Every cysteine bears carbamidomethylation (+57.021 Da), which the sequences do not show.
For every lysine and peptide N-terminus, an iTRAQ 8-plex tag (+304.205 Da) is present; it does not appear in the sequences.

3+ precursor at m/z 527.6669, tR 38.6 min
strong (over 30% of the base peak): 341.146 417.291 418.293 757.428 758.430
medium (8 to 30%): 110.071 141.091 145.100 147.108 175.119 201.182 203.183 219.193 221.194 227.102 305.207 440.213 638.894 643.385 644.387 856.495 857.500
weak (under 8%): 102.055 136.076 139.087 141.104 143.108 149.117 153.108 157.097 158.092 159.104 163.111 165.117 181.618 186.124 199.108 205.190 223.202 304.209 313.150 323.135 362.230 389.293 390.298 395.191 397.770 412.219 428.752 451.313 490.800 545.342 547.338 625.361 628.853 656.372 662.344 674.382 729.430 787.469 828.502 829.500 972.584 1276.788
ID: GKLEGLLSR
Probability correct: 90%
Modified residues: only the fixed ones | Chemical formula: C56[13C]14H125N19[15N]2O19 | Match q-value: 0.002 | From protein: 5-oxoprolinase, ATP-hydrolysing (OPLAH, A0A452EWT7) | Protein positions: 174-182 | Protein's organism: Capra hircus | Measured neutral mass: 1579.979 Da
Explained peaks: 102.055 -> immonium E, 158.092 -> y1-NH3+, 175.119 -> y1+, 362.230 -> b1+, 397.770 -> b2++, 545.342 -> y5+, 547.338 -> b5++, 656.372 -> y6-H2O+, 674.382 -> y6+, 787.469 -> y7+

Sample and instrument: The sample analysed here came from Capra hircus. Experimental condition: strain: Anhui white goat; material: ovary; itraq mix: prepubertal and pubertal ovaries. Cleaved with trypsin. Recorded on Q Exactive HF.